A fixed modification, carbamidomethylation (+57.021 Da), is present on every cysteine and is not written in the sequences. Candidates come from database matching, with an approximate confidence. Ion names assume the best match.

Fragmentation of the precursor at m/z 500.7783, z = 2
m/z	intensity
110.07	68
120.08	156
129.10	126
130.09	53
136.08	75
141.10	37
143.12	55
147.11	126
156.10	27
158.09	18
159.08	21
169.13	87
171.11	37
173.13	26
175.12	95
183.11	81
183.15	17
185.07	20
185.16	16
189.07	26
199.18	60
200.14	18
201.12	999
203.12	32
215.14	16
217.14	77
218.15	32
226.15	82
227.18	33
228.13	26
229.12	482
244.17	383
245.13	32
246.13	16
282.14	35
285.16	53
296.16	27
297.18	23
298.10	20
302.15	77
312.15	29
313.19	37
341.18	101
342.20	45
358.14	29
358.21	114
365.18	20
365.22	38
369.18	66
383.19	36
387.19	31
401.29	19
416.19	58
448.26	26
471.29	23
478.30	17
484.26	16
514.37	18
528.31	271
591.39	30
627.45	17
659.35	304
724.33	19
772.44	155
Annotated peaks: a2 at 201.12 | b2 at 229.12 | y2 at 244.17 | y6 at 659.35 | y5 at 528.31 | y7 at 772.44 | y1 at 147.11 | y1-H2O at 129.10 | y3 at 358.21 | y3-NH3 at 341.18 | y2-H2O at 226.15 | LMG internal at 302.15 | LM-CO internal at 217.14 | LL-CO internal at 199.18 | MGLN internal at 416.19 | GL-CO internal at 143.12 | GLN internal at 285.16 | y1-NH3 at 130.09 | b3 at 342.20 | GL internal at 171.11 | LL internal at 227.18 | LM internal at 245.13 | LN internal at 228.13 | MG internal at 189.07 | y4 at 471.29 | LN-CO internal at 200.14
Rank 1: DLLMGLNPK
Match confidence: very high
Elemental formula: C44H77N11O13S | Error: -0.3 ppm | Share of listed intensity explained: 73% | Bonds covered: 7 of 8 | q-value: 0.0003 | Precursor neutral mass: 999.542 Da | Order not fixed by the main ion series: D1-L2

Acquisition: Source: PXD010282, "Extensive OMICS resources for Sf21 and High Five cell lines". The study covers Spodoptera frugiperda and Trichoplusia ni. Sample conditions: strain: Sf21; material: cells; extract: tryptic peptides, high pH reversed-phase prefractionated; method: MaxQuant Andromeda peak list, HCD FTMS. Digestion of the proteins employed trypsin. Fragment m/z values are singly charged equivalents where a charge could be assigned, and as recorded otherwise.